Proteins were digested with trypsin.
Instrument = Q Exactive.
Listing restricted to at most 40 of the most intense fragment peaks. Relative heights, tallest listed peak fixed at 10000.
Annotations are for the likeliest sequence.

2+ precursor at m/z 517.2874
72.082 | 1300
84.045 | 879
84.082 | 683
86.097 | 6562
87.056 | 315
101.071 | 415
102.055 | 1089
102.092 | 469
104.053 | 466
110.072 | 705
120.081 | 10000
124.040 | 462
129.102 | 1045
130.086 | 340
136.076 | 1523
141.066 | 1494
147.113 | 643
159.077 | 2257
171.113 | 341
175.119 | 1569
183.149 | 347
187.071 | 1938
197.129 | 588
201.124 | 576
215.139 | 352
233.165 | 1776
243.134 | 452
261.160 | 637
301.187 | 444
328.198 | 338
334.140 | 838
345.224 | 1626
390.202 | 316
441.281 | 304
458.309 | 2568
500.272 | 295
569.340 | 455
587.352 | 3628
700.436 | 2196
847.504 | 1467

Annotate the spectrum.
  175.119 y1
  345.224 y3
  458.309 y4
  587.352 y5
  700.436 y6
  847.504 y7
  187.071 b2
  334.140 b3
  328.198 y3-NH3
  441.281 y4-NH3
  569.340 y5-H2O
  159.077 a2
  171.113 IG internal
  215.139 LE-CO internal
  233.165 FL-CO internal
  243.134 LE internal
  261.160 FL internal
  390.202 EFL internal
  84.045 imm. E-H2O
  86.097 imm. L/I
  102.055 imm. E
  120.081 imm. F

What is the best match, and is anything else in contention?
GEFLEIGIR
Assignment confidence: 0.99